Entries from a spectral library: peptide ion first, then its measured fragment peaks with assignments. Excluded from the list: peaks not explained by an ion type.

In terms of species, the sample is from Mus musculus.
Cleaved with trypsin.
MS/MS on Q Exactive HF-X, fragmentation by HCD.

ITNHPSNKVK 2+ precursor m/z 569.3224
84.082	34	imm K-NH3
86.097	40	imm L/I
87.056	7	imm N
110.072	50	imm H
129.103	94	y1-H2O
130.087	32	y1-NH3
147.113	74	y1
187.145	67	a2
215.140	29	b2
224.115	14	NH-CO internal
246.182	24	y2
252.110	14	NH internal
311.174	7	b3-H2O
335.148	3	TNH-H2O internal
353.160	8	TNH internal
374.280	5	y3
427.230	20	PSNK internal
438.248	47	a4
462.259	23	y8(2+)
466.242	26	b4
496.270	15	b9(2+)
512.783	32	y9(2+)
654.401	7	y6-H2O
655.381	5	y6-NH3
672.406	100	y6
764.373	6	b7
809.462	13	y7
875.451	6	b8-NH3
892.469	18	b8
973.524	13	b9-H2O
991.532	13	b9
1024.560	6	y9
ID confidence: near certain

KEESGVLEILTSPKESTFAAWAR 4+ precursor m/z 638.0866
175.119	36	y1
197.128	12	LT-H2O internal
215.139	17	LT internal
226.155	29	PK internal
240.134	19	b2-H2O
243.132	18	LE internal
246.156	24	y2
355.198	9	PKE internal
361.192	6	y6(2+)
373.172	4	ESGV internal
432.235	65	y3
436.722	11	b8(2+)
442.233	8	SPKE internal
503.272	100	y4
543.281	23	PKEST internal
574.310	99	y5
630.309	69	b6
632.327	54	y11(2+)
721.378	35	y6
743.393	43	b7
782.909	32	y14(2+)
839.452	22	y15(2+)
872.435	81	b8
905.974	23	b17-H2O(2+)
909.458	25	y8
985.518	53	b9
1038.500	30	y9
1098.608	15	b10
1199.651	10	b11
1286.682	13	b12
ID confidence: near certain

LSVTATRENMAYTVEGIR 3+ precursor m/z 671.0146
171.113	15	GI internal
173.128	41	a2
175.119	38	y1
183.113	16	b2-H2O
201.123	42	b2
282.180	14	b3-H2O
300.156	4	EGI internal
328.195	6	y3-NH3
345.224	21	y3
474.269	20	y4
556.310	14	y5-NH3
573.338	21	y5
674.385	36	y6
770.383	23	y13(2+)
805.901	39	y14(2+)
837.446	38	y7
856.424	100	y15(2+)
905.959	56	y16(2+)
949.475	56	y17(2+)
1103.544	4	b10
1174.587	10	b11
ID confidence: near certain

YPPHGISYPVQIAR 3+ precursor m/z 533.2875
136.076	100	imm Y
169.134	30	PV-CO internal
175.119	25	y1
197.129	16	PV internal
201.124	4	IS internal
233.129	12	a2
235.119	8	PH internal
246.156	9	y2
261.123	6	b2
325.189	8	PVQ internal
342.213	25	y6(2+)
359.240	19	y3
389.193	6	PPHG internal
469.290	7	y4-H2O
470.275	8	y4-NH3
487.299	73	y4
502.277	9	PPHGI internal
586.368	30	y5
589.306	7	PPHGIS internal
620.842	4	y11(2+)
683.419	60	y6
717.895	5	y13(2+)
724.378	5	a7
734.362	13	b7-H2O
752.372	24	b7
846.477	3	y7
887.446	5	a8
897.425	8	b8-H2O
915.436	22	b8
933.511	7	y8
1046.598	1	y9
1103.627	5	y10
1111.557	1	b10
ID confidence: near certain

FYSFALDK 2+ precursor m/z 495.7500
84.081	8	imm K-NH3
86.097	52	imm L/I
120.081	100	imm F
129.102	13	y1-H2O
136.076	40	imm Y
147.113	11	y1
262.140	9	y2
283.144	24	a2
306.145	11	SFA internal
375.224	6	y3
446.260	5	y4
593.331	2	y5
680.361	15	y6
843.424	3	y7
ID confidence: near certain